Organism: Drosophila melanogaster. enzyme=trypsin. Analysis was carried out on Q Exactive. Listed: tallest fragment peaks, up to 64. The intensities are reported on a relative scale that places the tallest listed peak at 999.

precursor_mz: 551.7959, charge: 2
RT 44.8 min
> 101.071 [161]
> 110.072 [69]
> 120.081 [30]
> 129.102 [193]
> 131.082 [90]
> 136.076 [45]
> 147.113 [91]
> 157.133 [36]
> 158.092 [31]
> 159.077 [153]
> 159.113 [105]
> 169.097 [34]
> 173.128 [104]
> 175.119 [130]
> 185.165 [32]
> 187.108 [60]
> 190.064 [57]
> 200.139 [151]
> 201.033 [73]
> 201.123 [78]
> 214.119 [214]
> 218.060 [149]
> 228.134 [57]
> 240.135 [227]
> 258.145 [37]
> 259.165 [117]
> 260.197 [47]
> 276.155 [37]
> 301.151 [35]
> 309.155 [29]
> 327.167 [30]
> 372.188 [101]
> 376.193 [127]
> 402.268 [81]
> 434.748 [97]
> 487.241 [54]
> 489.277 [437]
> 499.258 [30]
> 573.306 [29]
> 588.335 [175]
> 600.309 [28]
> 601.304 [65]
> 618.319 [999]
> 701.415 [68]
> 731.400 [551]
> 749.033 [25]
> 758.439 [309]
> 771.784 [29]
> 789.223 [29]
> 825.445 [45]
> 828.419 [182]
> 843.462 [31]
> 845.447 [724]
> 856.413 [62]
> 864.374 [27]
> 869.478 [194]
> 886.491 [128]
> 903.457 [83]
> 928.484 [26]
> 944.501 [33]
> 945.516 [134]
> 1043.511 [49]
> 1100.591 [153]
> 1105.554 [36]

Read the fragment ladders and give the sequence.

The precursor has m/z 551.7959 and charge 2+, which gives a neutral mass of 1101.577 Da.

In the y series, reading runs from the C-terminus and begins at water plus a proton (19.018):
y1 175.119: +156.101 = R
y3 376.193: +201.074 = maybe N + S; order not shown
y4 489.277: +113.084 = L/I
y5 618.319: +129.042 = E
y6 731.400: +113.081 = L/I
y7 845.447: +114.047 = N
MH+ exceeds the last y ion by 257.14, corresponding to maybe E + K, or R + T; order not shown

In the b series, reading runs from the N-terminus and begins at a proton (1.007):
b2 159.077: +158.070 = maybe A + S, or G + T; order not shown
b3 258.145: +99.068 = V
b4 372.188: +114.043 = N
b? 928.484: +556.296 = an unresolved gap
From the final b ion to the whole peptide (MH+ minus water): 156.09 = R

These singly charged ions give only part of the sequence: <158.070>VNLEL<201.074>R. Any L could be I.

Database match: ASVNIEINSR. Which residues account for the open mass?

158.070: AS, 158.069 by calculation
201.074: NS, 201.075 by calculation
The whole peptide comes to 1101.578 Da, against 1101.577 measured.

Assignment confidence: 99%
Assigned peaks: 618.319 (y(5)) | 845.447 (y(7)) | 731.400 (y(6)) | 489.277 (y(4)) | 240.135 (b(3)-H2O) | 214.119 (internal-VN) | 828.419 (y(7)-NH3) | 159.077 (b(2)) | 200.139 (internal-NI-CO) | 175.119 (y(1)) | 376.193 (y(3)) | 159.113 (internal-SV-CO) | 372.188 (b(4)) | 131.082 (a(2)) | 187.108 (internal-SV) | 228.134 (internal-NI) | 258.145 (b(3)) | 301.151 (y(5)-NH3++) | 169.097 (internal-SV-H2O) | 158.092 (y(1)-NH3) | 600.309 (y(5)-H2O) | 928.484 (b(9))
Probable co-eluting peptide: GC[Carbamidomethyl]QGLADAALK/2 at m/z 552.28, with 147.113 (y(1)) | 218.060 (b(2)) | 260.197 (y(2)) | 402.268 (y(4)) | 588.335 (y(6)) | 701.415 (y(7)) | 758.439 (y(8))